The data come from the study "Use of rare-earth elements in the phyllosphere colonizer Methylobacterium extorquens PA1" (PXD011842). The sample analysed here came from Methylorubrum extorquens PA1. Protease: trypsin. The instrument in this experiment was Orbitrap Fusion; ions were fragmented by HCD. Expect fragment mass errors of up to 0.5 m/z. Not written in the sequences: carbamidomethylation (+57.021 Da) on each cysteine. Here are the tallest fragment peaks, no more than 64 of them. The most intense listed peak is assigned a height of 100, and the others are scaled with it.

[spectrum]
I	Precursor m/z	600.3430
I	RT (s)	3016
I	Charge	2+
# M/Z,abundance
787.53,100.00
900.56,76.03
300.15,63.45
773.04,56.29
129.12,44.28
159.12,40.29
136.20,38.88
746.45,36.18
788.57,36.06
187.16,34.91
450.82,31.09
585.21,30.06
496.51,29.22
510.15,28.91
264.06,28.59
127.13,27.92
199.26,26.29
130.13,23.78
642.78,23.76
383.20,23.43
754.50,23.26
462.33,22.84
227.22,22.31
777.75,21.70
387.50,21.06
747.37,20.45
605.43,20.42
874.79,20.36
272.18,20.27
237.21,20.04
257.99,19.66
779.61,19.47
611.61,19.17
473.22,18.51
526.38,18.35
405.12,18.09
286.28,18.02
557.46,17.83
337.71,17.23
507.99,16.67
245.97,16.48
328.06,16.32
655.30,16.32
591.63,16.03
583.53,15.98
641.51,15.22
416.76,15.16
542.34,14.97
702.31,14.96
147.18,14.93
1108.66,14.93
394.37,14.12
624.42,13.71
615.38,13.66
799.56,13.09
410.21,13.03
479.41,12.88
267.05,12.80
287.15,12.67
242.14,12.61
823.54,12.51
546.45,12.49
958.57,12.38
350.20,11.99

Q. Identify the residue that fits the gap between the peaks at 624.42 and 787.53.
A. Taking the difference yields 163.11, in agreement with tyrosine (Y), residue mass 163.06.

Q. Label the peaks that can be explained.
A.
- y6, 787.53
- y7, 900.56
- b3, 300.15
- y1-H2O, 129.12
- a2, 159.12
- immonium Y, 136.20
- y6 M+1, 788.57
- b2, 187.16
- y7++, 450.82
- y4, 496.51
- y3, 383.20
- a3, 272.18
- parent-H2O++, 591.63
- y1, 147.18
- y6++, 394.37
- y5, 624.42
- b7-H2O, 799.56

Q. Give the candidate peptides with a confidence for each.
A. DAIIYQIHVK
Match confidence: 0.99
Other candidates: none in contention

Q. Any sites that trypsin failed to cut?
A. None were missed.

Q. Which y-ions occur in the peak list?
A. y1, y3, y4, y5, y6 and y7.